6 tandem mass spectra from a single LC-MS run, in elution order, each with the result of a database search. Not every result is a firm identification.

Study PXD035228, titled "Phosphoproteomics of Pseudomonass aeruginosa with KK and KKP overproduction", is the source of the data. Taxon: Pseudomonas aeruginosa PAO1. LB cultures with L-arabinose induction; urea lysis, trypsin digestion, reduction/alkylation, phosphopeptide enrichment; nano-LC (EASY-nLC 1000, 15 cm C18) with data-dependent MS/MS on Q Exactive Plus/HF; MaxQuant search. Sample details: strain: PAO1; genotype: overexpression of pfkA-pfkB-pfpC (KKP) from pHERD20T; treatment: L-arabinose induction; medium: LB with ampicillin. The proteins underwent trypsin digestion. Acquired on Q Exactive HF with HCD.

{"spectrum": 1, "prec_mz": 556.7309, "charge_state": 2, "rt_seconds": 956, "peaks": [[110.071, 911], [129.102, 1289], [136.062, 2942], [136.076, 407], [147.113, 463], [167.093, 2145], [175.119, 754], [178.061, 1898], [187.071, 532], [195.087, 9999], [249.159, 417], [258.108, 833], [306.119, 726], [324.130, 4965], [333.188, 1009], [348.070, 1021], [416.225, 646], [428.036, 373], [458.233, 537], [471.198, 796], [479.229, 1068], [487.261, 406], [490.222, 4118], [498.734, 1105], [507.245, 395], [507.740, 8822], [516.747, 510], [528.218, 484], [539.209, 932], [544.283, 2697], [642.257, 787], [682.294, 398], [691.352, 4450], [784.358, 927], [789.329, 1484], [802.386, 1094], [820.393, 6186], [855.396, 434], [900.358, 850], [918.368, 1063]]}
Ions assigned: 175.12 (y1 +R), 333.19 (y3 +TG), 642.26 (y6 +GAT(ph)), 789.33 (y7 +F), 918.37 (y8 +E), 195.09 (b2 +GH), 324.13 (b3 +E), 471.20 (b4 +F), 528.22 (b5 +G), 416.23 (y4-H3PO4), 487.26 (y5-H3PO4), 544.28 (y6-H3PO4), 691.35 (y7-H3PO4), 820.39 (y8-H3PO4), 900.36 (y8-H2O), 479.23 (y9-H3PO4^2), 306.12 (b3-H2O), 682.29 (b7-H3PO4), 167.09 (a2), 507.74 (p-H3PO4^2), 110.07 (imm. H)
Sequence: GHEFGAT(ph)TGR (prob. 0.95)

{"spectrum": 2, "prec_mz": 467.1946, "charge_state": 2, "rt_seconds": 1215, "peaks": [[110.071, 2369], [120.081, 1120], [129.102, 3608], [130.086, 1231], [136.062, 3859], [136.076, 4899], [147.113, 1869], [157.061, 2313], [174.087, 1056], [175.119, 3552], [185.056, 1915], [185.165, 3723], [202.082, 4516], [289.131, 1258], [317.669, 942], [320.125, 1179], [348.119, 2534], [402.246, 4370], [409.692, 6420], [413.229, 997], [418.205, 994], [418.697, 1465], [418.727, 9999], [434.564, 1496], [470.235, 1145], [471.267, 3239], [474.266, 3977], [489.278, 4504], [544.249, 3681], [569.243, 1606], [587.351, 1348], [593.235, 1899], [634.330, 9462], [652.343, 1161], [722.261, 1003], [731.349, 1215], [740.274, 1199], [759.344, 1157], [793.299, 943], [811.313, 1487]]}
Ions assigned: 175.12 (y1 +R), 402.25 (y4 +GGI), 569.24 (y5 +S(ph)), 202.08 (b2 +SN), 471.27 (y5-H3PO4), 634.33 (y6-H3PO4), 317.67 (y6-H3PO4^2), 185.06 (b2-NH3), 348.12 (b3-NH3), 174.09 (a2), 418.21 (p-H3PO4^2), 136.08 (imm. Y)
Sequence: SNYS(ph)GGIR (prob. 0.98)

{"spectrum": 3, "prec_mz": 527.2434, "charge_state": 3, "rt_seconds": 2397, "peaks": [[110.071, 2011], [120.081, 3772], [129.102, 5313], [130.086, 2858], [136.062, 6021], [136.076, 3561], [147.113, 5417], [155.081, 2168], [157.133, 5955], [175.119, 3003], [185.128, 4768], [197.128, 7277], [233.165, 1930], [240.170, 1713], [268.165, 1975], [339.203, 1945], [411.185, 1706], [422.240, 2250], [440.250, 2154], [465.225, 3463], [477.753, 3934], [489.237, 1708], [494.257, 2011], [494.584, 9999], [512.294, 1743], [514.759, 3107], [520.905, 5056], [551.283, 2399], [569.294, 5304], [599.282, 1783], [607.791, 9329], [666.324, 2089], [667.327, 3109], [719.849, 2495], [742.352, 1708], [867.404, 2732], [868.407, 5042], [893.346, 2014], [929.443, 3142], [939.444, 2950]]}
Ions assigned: 175.12 (y1 +R), 512.29 (y4 +HSL), 929.44 (y8), 465.23 (y8^2), 514.76 (y9^2 +V), 607.79 (y11^2 +GE), 599.28 (y11-NH3^2), 155.08 (b2-H3PO4), 268.17 (b3-H3PO4), 494.58 (p-H3PO4^3), 110.07 (imm. H)
Sequence: AT(ph)LGEVSNSEHSLR (prob. 0.90)

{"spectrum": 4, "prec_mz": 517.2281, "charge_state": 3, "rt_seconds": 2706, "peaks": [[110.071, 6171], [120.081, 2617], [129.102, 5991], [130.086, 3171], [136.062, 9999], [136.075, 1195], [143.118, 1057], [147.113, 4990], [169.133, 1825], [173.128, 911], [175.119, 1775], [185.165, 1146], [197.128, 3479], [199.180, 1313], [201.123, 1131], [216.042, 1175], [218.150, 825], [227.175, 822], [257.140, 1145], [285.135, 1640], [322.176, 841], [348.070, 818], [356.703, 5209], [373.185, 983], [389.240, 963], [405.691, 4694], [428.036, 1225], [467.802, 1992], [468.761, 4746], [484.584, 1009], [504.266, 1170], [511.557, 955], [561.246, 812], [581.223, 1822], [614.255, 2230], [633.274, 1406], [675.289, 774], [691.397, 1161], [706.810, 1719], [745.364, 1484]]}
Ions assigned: 147.11 (y1 +K), 389.24 (y3 +LE), 504.27 (y4 +D), 633.27 (y9^2), 706.81 (y10^2 +F), 285.14 (b2 +HF), 561.25 (b4 +FE), 675.29 (b5 +N), 581.22 (b8^2 +Y(ph)KD), 129.10 (y1-H2O), 130.09 (y1-NH3), 257.14 (a2), 511.56 (p-NH3^3), 110.07 (imm. H), 120.08 (imm. F), 136.08 (imm. Y), 216.04 (imm. Y(ph))
Sequence: HFFENY(ph)KDLEK (prob. 0.99)

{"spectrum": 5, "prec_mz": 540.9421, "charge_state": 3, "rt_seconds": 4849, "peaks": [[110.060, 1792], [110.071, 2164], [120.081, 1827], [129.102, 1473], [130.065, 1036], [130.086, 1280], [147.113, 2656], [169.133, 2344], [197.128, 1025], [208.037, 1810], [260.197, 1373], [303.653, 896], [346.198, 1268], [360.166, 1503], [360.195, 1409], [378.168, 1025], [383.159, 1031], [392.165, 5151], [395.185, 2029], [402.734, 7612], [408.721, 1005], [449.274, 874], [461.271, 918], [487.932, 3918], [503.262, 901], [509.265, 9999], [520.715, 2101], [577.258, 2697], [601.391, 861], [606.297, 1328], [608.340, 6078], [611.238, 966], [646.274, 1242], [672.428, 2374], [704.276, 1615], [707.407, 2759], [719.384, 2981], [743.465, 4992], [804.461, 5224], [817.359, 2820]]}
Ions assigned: 147.11 (y1 +K), 461.27 (y4 +NTV), 608.34 (y5 +F), 707.41 (y6 +V), 804.46 (y7 +P), 402.73 (y7^2), 704.28 (b7), 817.36 (b8 +L), 129.10 (y1-H2O), 130.09 (y1-NH3), 606.30 (b7-H3PO4), 303.65 (b7-H3PO4^2), 719.38 (b8-H3PO4), 360.20 (b8-H3PO4^2), 408.72 (b9-H3PO4^2), 169.13 (int PV-CO), 197.13 (int PV), 110.07 (imm. H), 120.08 (imm. F)
Sequence: GGTT(ph)HLGLPVFNTVK (prob. 0.45); else GGT(ph)THLGLPVFNTVK (prob. 0.45)

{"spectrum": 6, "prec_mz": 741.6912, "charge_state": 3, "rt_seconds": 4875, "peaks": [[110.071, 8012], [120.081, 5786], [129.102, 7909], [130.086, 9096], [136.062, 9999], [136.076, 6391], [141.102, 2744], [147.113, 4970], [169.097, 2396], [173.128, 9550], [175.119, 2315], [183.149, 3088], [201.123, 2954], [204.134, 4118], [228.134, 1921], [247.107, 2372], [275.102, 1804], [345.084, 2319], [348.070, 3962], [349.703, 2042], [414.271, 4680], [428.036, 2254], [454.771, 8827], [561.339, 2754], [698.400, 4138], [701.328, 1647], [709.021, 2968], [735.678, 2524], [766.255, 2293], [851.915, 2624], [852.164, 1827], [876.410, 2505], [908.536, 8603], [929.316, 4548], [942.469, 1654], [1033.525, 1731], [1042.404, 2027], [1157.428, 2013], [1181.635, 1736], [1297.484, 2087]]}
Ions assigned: 147.11 (y1 +K), 204.13 (y2 +G), 414.27 (y4 +PL), 561.34 (y5 +F), 698.40 (y6 +H), 349.70 (y6^2), 908.54 (y8 +PI), 454.77 (y8^2), 1181.64 (y11 +DGT), 766.26 (b5), 929.32 (b6 +Y), 1042.40 (b7 +I), 1157.43 (b8 +D), 129.10 (y1-H2O), 130.09 (y1-NH3), 1297.48 (b10-H2O), 345.08 (a2), 709.02 (p-H3PO4^3), 735.68 (p-H2O^3), 110.07 (imm. H), 120.08 (imm. F), 136.08 (imm. Y)
Sequence: (ac)-SY(ph)QHQYIDGTPIHFPLGK (prob. 0.75); else (ac)-S(ph)YQHQYIDGTPIHFPLGK (prob. 0.10); else (ac)-SYQHQY(ph)IDGTPIHFPLGK (prob. 0.05)